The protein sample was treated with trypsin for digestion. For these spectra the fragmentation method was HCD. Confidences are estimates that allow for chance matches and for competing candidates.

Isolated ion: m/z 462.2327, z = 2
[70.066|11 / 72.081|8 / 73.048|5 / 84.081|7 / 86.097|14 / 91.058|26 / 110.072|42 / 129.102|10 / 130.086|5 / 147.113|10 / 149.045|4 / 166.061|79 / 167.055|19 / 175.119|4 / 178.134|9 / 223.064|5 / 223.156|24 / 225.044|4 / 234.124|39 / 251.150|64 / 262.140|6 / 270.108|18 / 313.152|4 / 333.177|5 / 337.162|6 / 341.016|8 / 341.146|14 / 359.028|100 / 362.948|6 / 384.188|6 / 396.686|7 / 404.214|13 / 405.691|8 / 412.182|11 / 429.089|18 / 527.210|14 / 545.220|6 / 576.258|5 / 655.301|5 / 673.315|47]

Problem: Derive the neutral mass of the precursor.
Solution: 922.451 Da, the result of (m/z minus 1.00728) times 2.

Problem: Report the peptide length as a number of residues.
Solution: Length: 9 residues.

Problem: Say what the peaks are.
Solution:
147.113 y1
262.140 y2
333.177 y3
404.214 y4
576.258 y6
673.315 y7
337.162 y7(2+)
405.691 y8(2+)
251.150 b2
129.102 y1-H2O
130.086 y1-NH3
655.301 y7-H2O
396.686 y8-H2O(2+)
223.156 a2
270.108 PGD internal
341.146 PGDA internal
412.182 PGDAA internal
527.210 PGDAAD internal
70.066 imm. P
84.081 imm. K-NH3
86.097 imm. L/I
110.072 imm. H

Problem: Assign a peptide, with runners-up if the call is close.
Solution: IHPGDAADK
Reliability: very strong

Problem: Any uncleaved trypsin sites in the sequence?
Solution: No, none.

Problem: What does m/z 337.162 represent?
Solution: The peak at m/z 337.162 is y7(2+): the last 7 residues (PGDAADK), charge 2+.

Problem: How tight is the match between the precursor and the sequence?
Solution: A theoretical m/z of 462.2327 puts the error at 0.0 ppm.

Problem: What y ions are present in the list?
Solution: y1, y2, y3, y4, y6, y7 and y8.